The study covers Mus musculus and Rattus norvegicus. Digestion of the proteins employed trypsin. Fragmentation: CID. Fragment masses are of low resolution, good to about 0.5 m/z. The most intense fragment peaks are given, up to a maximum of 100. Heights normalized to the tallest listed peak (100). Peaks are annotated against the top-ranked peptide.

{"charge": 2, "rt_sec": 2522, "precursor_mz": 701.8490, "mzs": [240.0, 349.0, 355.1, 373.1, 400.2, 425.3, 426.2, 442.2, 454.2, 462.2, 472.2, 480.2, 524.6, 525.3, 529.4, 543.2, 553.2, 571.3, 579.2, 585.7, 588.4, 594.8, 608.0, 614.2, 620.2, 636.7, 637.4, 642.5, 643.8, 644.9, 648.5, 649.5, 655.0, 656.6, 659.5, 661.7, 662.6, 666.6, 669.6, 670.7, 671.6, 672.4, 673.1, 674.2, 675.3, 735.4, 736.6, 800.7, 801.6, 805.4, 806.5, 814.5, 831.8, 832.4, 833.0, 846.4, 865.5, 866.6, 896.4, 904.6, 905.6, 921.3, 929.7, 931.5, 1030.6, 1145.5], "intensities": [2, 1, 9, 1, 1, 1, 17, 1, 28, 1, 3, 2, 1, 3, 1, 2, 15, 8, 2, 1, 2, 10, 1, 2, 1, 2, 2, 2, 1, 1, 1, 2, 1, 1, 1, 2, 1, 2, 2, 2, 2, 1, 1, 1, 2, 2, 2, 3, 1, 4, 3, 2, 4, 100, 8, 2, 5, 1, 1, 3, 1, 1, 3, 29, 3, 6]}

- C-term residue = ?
  Lysine, K.

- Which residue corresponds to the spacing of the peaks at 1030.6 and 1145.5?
  The gap amounts to 114.9; the matching residue is aspartate (D) at residue mass 115.0.

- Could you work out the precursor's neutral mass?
  Computed: 1401.683 Da. Method: (m/z − 1.00728) × 2.

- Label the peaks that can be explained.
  {"355.1": "b3-H2O", "454.2": "b4-H2O", "472.2": "b4", "553.2": "b5-H2O", "571.3": "b5", "588.4": "y5", "832.4": "y7", "931.5": "y8", "1030.6": "y9", "1145.5": "y10"}

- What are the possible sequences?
  EQDVVPFQESPK (99%)

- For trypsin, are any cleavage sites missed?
  Zero.